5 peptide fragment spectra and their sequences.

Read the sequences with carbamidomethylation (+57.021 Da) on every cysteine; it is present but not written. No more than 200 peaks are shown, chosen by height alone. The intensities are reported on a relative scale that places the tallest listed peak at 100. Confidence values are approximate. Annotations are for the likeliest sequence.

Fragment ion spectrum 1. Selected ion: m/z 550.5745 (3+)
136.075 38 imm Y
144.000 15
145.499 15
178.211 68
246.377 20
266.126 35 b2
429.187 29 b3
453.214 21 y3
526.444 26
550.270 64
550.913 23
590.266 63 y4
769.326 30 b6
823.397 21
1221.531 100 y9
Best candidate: HQYPDQYQHYDR
Reliability: highly likely

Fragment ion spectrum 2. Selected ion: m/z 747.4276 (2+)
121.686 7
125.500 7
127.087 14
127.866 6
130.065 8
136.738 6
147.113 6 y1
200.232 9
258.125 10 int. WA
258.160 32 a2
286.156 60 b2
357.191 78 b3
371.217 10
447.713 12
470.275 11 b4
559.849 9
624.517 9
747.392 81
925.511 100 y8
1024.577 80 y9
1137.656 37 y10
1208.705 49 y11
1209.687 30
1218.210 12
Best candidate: VWALVGTELHQIK
Reliability: highly likely

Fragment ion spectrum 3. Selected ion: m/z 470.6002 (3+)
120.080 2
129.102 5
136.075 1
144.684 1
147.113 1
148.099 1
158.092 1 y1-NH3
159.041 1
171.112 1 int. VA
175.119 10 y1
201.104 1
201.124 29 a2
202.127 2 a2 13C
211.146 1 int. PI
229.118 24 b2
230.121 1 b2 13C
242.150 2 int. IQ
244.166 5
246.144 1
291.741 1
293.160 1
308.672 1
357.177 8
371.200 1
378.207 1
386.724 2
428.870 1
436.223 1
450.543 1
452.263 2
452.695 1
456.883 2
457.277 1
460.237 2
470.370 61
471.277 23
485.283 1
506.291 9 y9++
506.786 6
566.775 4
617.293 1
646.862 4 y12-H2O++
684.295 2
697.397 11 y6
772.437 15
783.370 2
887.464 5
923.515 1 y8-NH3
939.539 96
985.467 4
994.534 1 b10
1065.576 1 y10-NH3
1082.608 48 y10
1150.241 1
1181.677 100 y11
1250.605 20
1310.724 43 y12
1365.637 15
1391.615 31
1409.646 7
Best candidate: VEVAASRPSPIQR
Reliability: almost certain

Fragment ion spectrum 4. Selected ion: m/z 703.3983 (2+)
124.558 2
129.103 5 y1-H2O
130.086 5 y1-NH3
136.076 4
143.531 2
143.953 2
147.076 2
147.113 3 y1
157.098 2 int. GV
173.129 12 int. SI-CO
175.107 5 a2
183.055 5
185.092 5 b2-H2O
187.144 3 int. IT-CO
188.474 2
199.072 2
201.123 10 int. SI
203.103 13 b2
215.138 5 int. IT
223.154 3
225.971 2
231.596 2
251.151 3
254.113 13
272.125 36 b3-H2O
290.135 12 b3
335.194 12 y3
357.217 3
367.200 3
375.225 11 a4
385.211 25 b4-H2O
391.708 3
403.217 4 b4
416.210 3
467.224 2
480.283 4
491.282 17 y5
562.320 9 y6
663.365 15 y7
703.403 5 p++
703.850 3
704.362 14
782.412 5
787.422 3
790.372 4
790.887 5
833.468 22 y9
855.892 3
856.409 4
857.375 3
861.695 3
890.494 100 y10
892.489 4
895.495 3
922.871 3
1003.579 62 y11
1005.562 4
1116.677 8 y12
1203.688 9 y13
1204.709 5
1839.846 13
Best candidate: TTSILGGITAGVSTK
Reliability: almost certain

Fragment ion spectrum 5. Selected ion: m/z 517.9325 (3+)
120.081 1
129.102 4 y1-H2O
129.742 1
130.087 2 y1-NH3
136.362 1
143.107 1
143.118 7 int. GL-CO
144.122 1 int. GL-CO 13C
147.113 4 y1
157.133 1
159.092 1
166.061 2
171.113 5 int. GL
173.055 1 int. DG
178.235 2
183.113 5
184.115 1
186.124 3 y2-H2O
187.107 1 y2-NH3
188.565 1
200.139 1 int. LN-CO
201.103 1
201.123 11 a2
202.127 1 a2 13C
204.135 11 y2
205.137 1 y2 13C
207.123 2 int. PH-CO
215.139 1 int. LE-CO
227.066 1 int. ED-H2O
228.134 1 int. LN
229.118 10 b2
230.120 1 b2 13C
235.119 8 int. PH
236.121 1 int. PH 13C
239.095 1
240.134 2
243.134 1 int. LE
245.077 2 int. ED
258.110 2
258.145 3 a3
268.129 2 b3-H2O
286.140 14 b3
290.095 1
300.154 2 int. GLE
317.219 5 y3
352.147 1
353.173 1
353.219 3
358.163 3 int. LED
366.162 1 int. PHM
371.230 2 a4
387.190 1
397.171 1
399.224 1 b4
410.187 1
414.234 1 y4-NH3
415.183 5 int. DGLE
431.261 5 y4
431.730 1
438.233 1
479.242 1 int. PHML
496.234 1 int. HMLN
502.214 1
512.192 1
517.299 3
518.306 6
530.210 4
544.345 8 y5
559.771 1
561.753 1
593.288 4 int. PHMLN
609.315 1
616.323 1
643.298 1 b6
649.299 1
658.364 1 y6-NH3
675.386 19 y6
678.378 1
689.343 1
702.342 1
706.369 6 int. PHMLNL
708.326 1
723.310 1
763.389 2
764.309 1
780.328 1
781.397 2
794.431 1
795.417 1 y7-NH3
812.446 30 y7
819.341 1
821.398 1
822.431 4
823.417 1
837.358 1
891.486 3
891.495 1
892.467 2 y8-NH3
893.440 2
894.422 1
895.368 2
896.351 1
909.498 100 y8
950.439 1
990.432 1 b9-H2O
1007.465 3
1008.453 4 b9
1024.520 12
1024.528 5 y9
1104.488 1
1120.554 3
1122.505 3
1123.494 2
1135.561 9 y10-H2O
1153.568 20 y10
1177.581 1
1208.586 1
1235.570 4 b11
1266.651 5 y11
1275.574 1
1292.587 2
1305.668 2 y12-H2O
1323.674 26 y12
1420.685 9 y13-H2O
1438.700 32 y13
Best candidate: IDGLEDPHMLNLGK
Reliability: almost certain

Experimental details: The study's record names Spodoptera frugiperda and Trichoplusia ni. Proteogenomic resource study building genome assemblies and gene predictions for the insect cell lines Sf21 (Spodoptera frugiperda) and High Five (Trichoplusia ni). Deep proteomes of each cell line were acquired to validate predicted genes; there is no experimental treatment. Cleavage enzyme: trypsin. Charge deconvolution was applied to those fragments whose charge was readable.